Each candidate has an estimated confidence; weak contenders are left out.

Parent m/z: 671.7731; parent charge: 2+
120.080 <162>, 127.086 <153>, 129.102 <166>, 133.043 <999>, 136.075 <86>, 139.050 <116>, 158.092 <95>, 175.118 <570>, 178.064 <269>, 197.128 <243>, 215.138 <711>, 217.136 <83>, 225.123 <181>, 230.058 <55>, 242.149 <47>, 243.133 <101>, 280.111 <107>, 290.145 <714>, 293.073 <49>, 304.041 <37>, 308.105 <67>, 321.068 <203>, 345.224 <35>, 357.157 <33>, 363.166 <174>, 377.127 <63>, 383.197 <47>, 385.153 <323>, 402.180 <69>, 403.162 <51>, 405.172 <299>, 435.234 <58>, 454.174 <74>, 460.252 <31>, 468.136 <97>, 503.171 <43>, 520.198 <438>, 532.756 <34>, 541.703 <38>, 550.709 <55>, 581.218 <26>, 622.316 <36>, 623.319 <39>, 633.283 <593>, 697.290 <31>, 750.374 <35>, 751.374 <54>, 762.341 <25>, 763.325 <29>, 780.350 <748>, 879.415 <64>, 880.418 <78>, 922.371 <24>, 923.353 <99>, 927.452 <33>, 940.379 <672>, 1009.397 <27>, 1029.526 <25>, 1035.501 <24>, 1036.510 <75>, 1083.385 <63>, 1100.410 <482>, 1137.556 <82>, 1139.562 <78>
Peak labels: 120.080 imm F; 133.043 imm C(cam); 158.092 y(1)-NH3; 175.118 y(1); 215.138 a(2); 225.123 b(2)-H2O; 243.133 b(2); 280.111 internal-C[Carbamidomethyl]F-CO; 290.145 y(2); 293.073 internal-C[Carbamidomethyl]C[Carbamidomethyl]-CO; 308.105 internal-C[Carbamidomethyl]F; 321.068 internal-C[Carbamidomethyl]C[Carbamidomethyl]; 385.153 b(3)-H2O; 403.162 b(3); 405.172 y(3); 468.136 internal-C[Carbamidomethyl]C[Carbamidomethyl]F; 503.171 y(4)-NH3; 520.198 y(4); 541.703 y(8)-H2O^2+; 550.709 y(8)^2+; 581.218 internal-LC[Carbamidomethyl]C[Carbamidomethyl]F; 633.283 y(5); 762.341 y(6)-H2O; 763.325 y(6)-NH3; 780.350 y(6); 922.371 y(7)-H2O; 923.353 y(7)-NH3; 940.379 y(7); 1083.385 y(8)-NH3; 1100.410 y(8)
ID: ELC[Carbamidomethyl]C[Carbamidomethyl]FLDDDR
Chance of being right: 99%
Modified residues: carbamidomethylation on C3 and carbamidomethylation on C4
Monoisotopic mass: 1341.5329 Da
Intensity explained: 76%
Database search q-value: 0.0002
Precursor neutral mass: 1341.532 Da

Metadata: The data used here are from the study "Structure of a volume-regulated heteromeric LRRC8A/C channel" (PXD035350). Organisms in this study: Homo sapiens and Mus musculus. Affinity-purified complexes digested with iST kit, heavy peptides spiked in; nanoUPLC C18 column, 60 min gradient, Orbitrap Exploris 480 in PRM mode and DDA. Protein digestion was performed with trypsin. The mass spectrometer was Orbitrap Exploris 480.